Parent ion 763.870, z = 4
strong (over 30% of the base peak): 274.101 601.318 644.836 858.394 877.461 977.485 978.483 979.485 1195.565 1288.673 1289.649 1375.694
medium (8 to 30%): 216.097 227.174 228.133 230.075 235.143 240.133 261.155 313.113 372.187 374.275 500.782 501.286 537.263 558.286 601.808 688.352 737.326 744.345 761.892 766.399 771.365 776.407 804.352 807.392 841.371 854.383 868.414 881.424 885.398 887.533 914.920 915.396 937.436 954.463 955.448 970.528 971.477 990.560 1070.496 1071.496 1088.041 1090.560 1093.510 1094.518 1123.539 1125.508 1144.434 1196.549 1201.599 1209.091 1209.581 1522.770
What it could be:
1. SAGKDVADNLGDNC[+57.0215]IFSPTNVTSEADVKK, probability 0.90
Calculated mass: 3051.4455 Da; Intensity explained: 32%; Backbone bonds with an ion: 12 of 28; From protein: 3-hydroxyacyl-CoA dehydrogenase type-2 (MEDL_30138, A0A8S3SHT2); Neutral mass: 3051.451 Da; Order taken from the database: S1-G3, K4-V6, A7-D8, G11-I15, P18-T19, N20-V21, S23-D26, V27-K29
Matched peaks:
- 216.097: b3
- 372.187: int(AGKD)
- 374.275: y3
- 558.286: b6
- 644.836: y12++
- 688.352: y13++
- 744.345: b8
- 761.892: y14++
- 776.407: y7
- 841.371: b9-NH3
- 858.394: b9
- 877.461: y8
- 954.463: b10-NH3
- 971.477: b10
- 1090.560: y10
- 1125.508: b12-H2O
- 1288.673: y12
- 1375.694: y13
- 1522.770: y14

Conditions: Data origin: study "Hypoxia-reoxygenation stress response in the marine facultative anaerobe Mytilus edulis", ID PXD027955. The origin of the sample is Mytilus edulis. Sample conditions: material: digestive gland mitochondria; extract: phosphoprotein enrichment; treatment: hypoxia-reoxygenation (10 min anoxia, 15 min reoxygenation). Digestion of the proteins employed trypsin. These spectra were measured on Q Exactive.